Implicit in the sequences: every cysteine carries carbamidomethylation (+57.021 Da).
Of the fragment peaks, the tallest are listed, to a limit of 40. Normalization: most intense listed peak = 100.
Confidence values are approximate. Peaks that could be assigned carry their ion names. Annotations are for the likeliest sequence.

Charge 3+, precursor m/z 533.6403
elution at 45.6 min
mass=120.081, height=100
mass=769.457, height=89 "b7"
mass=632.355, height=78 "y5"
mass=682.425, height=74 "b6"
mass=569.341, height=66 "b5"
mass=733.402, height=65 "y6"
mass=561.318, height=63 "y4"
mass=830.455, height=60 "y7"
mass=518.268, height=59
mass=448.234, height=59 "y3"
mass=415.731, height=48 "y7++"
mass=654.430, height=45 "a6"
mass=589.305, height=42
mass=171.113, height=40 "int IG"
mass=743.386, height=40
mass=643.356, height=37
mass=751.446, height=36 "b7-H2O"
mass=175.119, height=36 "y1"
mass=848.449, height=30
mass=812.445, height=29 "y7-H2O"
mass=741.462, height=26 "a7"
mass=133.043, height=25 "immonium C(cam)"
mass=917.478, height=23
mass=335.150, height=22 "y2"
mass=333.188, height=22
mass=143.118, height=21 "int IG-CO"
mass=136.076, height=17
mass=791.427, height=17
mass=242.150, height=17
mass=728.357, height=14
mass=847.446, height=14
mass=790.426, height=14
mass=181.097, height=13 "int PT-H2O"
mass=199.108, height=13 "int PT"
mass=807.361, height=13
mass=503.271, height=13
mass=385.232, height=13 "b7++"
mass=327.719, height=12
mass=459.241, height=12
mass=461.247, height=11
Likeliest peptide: LREIGISPTALLCR, probability 99%
Modified residues: only the fixed ones
Mass error: +1.0 ppm
Bonds covered: 9 of 13
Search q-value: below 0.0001
Protein match: CTP synthase (pyrG, Q0KCE5)
Location: 202-215
Organism: Cupriavidus necator
Measured neutral mass: 1597.899 Da

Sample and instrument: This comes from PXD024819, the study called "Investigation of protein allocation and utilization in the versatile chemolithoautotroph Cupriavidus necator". The sample comes from Cupriavidus necator H16. Experimental condition: strain: H16 (DSM 428); genome: GCA_000009285.2; material: whole cells; setting: chemostat steady state; medium: minimal medium, ammonium limitation (fructose carbon source); dilution rate: 0.25 per hour. Proteins were subjected to digestion with trypsin. Instrument and fragmentation method: Q Exactive HF, HCD.